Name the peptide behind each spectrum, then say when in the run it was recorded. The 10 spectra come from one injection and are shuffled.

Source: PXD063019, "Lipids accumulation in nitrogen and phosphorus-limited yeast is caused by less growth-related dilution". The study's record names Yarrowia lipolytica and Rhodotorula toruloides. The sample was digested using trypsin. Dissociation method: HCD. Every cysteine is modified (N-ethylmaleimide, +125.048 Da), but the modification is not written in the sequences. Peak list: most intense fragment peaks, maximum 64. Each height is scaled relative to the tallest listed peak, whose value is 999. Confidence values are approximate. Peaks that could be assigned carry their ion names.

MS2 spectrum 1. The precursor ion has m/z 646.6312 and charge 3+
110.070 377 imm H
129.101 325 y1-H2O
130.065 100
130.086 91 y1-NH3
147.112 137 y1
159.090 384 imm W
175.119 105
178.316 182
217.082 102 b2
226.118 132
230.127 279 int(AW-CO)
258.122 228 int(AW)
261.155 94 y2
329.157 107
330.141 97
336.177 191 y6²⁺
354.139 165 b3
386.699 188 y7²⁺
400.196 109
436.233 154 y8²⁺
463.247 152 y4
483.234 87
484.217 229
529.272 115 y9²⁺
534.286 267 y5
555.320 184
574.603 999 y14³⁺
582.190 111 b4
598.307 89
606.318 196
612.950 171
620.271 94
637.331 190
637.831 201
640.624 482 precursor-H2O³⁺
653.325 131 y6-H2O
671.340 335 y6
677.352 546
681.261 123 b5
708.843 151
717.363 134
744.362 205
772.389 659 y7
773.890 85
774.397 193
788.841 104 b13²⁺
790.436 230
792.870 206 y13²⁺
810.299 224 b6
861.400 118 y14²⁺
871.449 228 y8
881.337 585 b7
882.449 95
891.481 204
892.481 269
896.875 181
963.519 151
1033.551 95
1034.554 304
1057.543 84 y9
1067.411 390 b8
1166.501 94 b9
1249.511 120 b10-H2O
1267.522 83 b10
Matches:
- TDHCVEAWVTHATTNK: 0.99
Eluted at 50.0 min

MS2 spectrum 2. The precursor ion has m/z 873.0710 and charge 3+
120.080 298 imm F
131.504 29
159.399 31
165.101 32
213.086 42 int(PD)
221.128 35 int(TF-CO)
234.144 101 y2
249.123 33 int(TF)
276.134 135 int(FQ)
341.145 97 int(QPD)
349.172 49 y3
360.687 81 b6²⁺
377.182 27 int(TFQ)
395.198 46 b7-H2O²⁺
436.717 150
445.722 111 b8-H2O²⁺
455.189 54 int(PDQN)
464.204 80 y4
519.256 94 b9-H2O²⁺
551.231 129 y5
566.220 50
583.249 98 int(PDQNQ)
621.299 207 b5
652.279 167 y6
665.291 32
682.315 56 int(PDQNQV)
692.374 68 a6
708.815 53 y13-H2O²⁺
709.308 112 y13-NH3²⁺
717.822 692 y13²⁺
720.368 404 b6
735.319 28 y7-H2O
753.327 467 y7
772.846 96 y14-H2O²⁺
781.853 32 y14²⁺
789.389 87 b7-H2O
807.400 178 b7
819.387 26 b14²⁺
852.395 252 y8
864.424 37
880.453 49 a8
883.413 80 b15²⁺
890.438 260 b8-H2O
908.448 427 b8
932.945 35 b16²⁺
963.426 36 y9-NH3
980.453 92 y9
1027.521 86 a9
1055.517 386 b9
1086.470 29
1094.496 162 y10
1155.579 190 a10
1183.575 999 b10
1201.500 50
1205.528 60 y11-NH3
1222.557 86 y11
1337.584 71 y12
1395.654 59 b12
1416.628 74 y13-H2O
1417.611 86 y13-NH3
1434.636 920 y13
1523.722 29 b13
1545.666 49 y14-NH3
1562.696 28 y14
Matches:
- RYETAVSTFQPDQNQVTTSDDSK: 0.99
Eluted at 42.2 min

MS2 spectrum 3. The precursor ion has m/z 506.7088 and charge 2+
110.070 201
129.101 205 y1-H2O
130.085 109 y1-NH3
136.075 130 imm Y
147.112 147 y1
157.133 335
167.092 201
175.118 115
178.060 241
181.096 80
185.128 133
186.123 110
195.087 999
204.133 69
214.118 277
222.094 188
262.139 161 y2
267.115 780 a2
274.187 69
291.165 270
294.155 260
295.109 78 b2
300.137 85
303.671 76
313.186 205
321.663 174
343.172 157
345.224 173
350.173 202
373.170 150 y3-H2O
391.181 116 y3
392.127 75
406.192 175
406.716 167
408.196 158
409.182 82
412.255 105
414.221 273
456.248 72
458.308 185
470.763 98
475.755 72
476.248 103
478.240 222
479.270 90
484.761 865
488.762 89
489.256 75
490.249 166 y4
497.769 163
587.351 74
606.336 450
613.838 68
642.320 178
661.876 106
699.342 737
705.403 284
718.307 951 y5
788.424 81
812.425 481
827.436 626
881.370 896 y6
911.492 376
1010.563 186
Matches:
- MYCVEDK: 0.99
Another precursor seems to contribute: GHVNVVVIGHVDSGK, 3+, precursor 506.28. Ions: b2 195.087, y2 204.133, y3 291.165, b3 294.155, y4 406.192, b4 408.196, b6 606.336, y6 642.320, y7 699.342, b7 705.403, y8 812.425, y9 911.492, y10 1010.563
Eluted at 38.7 min

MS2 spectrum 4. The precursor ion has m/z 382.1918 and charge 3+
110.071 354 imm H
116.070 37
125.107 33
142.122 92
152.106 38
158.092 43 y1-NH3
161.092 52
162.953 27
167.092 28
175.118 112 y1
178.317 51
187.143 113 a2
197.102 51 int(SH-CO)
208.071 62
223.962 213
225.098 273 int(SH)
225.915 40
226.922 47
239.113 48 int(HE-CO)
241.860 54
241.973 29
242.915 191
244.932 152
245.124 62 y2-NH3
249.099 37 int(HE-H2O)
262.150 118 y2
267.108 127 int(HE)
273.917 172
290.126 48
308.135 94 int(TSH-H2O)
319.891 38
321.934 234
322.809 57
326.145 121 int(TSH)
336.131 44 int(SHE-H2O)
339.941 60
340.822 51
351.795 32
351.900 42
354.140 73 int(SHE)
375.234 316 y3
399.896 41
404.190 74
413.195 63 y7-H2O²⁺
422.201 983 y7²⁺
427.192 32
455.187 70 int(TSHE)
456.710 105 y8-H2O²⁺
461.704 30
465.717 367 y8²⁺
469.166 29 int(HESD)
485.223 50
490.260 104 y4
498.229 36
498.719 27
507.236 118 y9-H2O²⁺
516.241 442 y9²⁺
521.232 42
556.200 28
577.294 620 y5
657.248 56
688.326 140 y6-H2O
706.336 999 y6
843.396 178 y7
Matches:
- LTSHESDLSR: 0.99
Eluted at 16.3 min

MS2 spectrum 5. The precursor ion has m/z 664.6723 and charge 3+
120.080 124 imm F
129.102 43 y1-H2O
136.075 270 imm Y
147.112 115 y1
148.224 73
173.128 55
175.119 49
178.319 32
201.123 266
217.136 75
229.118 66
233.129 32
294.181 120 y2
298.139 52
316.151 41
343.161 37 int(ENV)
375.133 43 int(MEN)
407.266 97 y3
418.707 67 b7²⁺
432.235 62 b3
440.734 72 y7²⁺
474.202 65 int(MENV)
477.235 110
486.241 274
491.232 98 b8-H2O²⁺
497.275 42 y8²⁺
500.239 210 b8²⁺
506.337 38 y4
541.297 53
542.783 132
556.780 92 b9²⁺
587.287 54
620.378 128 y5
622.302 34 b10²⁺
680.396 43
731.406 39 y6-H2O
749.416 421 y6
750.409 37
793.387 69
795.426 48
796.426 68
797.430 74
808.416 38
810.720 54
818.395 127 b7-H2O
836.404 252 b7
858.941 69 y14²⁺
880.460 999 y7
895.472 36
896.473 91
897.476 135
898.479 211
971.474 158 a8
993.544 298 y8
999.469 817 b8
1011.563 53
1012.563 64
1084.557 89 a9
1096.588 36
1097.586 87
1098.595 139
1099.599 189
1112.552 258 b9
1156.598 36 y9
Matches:
- FQRPYGSYIMENVLFK: 0.99
Eluted at 76.5 min

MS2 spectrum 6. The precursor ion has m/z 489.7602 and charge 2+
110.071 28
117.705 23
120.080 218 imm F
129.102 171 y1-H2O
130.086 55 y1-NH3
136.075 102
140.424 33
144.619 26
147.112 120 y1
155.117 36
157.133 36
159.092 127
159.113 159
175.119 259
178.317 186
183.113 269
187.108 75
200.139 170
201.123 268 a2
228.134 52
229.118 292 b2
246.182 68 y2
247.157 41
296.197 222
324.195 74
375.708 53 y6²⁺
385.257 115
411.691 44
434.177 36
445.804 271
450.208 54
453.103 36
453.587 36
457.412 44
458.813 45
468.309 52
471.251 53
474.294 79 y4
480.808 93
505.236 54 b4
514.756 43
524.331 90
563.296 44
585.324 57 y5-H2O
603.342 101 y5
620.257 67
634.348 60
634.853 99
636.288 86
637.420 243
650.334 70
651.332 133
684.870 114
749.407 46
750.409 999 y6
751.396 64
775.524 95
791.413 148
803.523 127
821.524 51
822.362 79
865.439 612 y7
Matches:
- LDFEEVVK: 0.99
Eluted at 60.0 min

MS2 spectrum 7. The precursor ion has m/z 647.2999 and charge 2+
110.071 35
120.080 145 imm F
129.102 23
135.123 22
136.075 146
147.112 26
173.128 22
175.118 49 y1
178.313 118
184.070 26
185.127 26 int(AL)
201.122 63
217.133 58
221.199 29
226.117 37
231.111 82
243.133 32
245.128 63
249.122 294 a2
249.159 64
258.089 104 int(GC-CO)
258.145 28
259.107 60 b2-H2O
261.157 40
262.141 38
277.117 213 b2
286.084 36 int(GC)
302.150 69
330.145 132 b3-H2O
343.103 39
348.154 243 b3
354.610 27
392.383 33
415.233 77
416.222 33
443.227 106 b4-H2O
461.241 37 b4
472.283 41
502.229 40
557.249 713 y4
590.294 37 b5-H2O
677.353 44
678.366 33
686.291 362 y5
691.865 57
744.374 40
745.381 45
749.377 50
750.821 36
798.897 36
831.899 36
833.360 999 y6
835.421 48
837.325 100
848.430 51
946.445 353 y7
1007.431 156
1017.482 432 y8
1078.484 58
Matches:
- EFALFEPGCR: 0.99
Eluted at 78.4 min

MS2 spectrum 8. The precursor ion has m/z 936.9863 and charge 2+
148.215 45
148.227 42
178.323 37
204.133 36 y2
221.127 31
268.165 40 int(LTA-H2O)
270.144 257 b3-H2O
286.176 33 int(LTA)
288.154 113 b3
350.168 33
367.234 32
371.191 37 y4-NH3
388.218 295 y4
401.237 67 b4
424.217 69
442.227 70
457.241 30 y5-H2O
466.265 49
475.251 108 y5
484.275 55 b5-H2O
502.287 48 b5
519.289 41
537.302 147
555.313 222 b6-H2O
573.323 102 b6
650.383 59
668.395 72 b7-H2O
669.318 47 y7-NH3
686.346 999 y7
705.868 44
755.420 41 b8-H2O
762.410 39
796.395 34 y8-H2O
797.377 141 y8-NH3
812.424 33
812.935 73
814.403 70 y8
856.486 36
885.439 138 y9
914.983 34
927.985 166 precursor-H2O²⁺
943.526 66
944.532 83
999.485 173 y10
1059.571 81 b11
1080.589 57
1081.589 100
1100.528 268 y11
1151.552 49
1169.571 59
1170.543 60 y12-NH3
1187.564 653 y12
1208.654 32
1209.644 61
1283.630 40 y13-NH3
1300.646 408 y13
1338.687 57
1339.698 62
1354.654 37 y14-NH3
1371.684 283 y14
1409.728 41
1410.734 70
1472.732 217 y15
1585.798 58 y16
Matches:
- STVLTALSTNAQPNSPSGK: 0.99
Another precursor seems to contribute: TFTLAEQHSQAAINAIR, 2+, precursor 935.99. Ions: b3 350.168, y9 943.526, y10 1080.589, y11 1208.654
Eluted at 52.6 min

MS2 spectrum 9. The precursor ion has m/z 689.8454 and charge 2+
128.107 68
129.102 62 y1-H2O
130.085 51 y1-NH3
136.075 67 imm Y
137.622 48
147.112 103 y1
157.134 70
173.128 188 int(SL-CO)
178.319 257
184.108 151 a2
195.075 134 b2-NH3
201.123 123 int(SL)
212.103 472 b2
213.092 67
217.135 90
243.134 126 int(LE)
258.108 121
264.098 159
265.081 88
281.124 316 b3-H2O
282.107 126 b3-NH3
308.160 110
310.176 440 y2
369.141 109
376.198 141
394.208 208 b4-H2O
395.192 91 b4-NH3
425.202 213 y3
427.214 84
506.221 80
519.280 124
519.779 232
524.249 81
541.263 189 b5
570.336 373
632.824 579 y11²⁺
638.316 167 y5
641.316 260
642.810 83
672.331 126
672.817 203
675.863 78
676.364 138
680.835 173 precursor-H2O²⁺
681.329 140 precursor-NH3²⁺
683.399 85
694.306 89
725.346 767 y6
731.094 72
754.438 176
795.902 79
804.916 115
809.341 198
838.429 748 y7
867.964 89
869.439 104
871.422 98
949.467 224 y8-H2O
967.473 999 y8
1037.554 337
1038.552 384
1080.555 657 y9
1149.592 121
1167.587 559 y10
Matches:
- NPSLEISNVDYK: 0.99
Eluted at 50.1 min

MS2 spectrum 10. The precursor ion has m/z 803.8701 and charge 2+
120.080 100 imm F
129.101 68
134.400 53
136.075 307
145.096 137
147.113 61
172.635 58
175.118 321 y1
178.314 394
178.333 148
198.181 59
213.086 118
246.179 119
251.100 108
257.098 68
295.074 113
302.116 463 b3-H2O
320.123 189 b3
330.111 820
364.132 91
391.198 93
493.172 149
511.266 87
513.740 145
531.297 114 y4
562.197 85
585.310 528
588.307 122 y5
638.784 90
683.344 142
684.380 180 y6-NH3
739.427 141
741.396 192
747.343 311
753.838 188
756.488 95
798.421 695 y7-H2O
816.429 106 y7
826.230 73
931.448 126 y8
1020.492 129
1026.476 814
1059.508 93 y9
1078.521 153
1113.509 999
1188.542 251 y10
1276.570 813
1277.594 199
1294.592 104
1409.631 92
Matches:
- FGDVEQDDLGDIQR: 0.99
Eluted at 54.8 min